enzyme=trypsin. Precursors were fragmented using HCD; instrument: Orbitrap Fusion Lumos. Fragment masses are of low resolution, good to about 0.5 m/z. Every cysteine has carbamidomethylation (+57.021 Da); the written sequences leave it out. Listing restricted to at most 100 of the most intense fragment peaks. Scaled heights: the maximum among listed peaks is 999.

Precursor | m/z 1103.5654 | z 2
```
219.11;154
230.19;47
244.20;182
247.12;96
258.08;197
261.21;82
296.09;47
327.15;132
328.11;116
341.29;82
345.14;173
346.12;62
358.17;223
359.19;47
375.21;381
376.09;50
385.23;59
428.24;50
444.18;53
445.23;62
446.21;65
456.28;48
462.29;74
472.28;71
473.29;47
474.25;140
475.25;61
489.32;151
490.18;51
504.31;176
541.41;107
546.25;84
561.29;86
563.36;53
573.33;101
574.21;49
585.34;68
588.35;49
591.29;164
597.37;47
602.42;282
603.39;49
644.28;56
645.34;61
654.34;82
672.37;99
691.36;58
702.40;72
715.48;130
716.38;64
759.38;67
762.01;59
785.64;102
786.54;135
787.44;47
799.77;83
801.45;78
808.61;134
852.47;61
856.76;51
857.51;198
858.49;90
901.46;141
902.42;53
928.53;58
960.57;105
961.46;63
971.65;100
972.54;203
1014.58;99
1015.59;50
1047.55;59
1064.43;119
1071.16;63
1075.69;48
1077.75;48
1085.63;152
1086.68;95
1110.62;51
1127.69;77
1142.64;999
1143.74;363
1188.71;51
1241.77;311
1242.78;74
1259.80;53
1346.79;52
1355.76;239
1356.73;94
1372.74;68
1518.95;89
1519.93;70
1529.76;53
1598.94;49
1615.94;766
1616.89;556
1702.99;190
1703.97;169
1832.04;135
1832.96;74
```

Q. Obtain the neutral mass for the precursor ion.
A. 2205.116 Da, found by subtracting 1.00728 from the m/z and multiplying the difference by 2.

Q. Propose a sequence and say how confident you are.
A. FVQESPYNVGLDAAILMNPK [very high]

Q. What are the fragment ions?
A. 1142.64 y11, 1615.94 y15, 1616.89 y15 isotope, 375.21 b3, 1143.74 y11 isotope, 1241.77 y12, 602.42 y5, 1355.76 y13, 358.17 b3-NH3 or y3, 972.54 y9, 857.51 y8, 1702.99 y16, 244.20 y2, 504.31 b4, 1703.97 y16 isotope, 591.29 b5, 219.11 a2, 1085.63 y10, 489.32 y4, 786.54 y7, 1832.04 y17, 808.61 y15^2+, 715.48 y6, 1064.43 b9, 573.33 b5-H2O, 971.65 y18-H2O^2+, 247.12 b2, 1086.68 y10 isotope, 1356.73 y13 isotope, 858.49 y8 isotope, 1518.95 y14, 341.29 y3-NH3, 1242.78 y12 isotope, 1832.96 y17 isotope, 472.28 y4-NH3, 1519.93 y14 isotope, 585.34 y5-NH3, 716.38 y6 isotope, 1047.55 b9-NH3, 563.36 a5, 490.18 y4 isotope, 376.09 b3 isotope, 1598.94 y15-NH3, 603.39 y5 isotope, 230.19 b2-NH3, 787.44 y7 isotope